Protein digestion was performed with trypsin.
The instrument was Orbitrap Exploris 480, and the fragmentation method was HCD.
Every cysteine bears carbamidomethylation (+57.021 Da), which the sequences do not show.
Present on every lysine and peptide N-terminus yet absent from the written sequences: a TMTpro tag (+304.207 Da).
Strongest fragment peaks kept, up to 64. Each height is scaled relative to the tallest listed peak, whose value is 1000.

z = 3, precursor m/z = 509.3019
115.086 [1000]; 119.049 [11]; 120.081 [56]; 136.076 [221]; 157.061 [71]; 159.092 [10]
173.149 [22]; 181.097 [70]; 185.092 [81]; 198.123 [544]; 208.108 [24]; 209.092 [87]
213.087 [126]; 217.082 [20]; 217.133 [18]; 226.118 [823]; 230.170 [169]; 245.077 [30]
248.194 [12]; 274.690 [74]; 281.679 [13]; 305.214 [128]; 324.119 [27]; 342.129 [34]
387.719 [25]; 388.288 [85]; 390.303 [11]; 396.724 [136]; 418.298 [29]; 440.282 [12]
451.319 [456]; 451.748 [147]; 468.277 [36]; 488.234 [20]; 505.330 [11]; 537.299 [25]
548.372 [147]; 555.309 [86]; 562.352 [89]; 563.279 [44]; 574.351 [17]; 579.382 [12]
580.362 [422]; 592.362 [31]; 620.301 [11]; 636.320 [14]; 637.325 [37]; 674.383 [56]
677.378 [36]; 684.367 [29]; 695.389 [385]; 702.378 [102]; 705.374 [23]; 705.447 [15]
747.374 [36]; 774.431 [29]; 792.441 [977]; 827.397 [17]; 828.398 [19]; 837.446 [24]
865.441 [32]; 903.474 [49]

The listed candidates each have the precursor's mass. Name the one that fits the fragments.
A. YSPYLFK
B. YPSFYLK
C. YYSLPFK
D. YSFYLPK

D, that is, YSFYLPK. b and y ions matched: 3 for A, 2 for B, 2 for C and 7 for D.

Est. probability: 99%
Fragment ions: 451.319 -> y1, 136.076 -> immonium Y, 548.372 -> y2, 305.214 -> intact tag, 702.378 -> b3, 555.309 -> b2, 274.690 -> y2++, 120.081 -> immonium F, 674.383 -> a3, 468.277 -> b1, 865.441 -> b4, 684.367 -> b3-H2O, 537.299 -> b2-H2O, 837.446 -> a4, 440.282 -> a1